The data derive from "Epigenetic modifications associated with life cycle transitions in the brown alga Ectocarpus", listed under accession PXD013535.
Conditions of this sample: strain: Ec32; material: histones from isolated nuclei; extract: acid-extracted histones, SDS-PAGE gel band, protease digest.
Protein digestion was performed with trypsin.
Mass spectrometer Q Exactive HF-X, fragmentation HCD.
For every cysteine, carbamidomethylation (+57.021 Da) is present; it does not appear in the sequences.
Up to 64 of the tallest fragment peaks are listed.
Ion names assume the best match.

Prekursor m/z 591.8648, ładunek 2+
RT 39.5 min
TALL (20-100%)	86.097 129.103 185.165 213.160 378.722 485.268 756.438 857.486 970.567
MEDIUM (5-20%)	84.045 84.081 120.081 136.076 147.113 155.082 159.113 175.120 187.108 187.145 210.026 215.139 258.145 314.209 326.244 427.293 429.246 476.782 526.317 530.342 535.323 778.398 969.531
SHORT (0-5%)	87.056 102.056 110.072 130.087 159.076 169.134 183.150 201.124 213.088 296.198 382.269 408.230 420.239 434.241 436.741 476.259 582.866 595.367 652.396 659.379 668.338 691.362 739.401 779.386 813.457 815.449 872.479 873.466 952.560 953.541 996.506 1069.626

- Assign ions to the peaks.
  175.120 -> y(1); 530.342 -> y(4); 659.379 -> y(5); 756.438 -> y(6); 378.722 -> y(6)++; 857.486 -> y(7); 429.246 -> y(7)++; 970.567 -> y(8); 535.323 -> y(9)++; 213.160 -> b(2); 326.244 -> b(3); 427.293 -> b(4); 420.239 -> y(7)-H2O++; 952.560 -> y(8)-H2O; 953.541 -> y(8)-NH3; 476.782 -> y(8)-H2O++; 526.317 -> y(9)-H2O++; 185.165 -> a(2); 187.145 -> internal-LT-CO; 215.139 -> internal-LT; 296.198 -> internal-VLT-H2O; 314.209 -> internal-VLT; 84.045 -> imm(E-H2O); 84.081 -> imm(K-NH3); 86.097 -> imm(L/I); 102.056 -> imm(E)

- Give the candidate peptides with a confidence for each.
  {"IVLTPEQVKR": "confident, 99%"}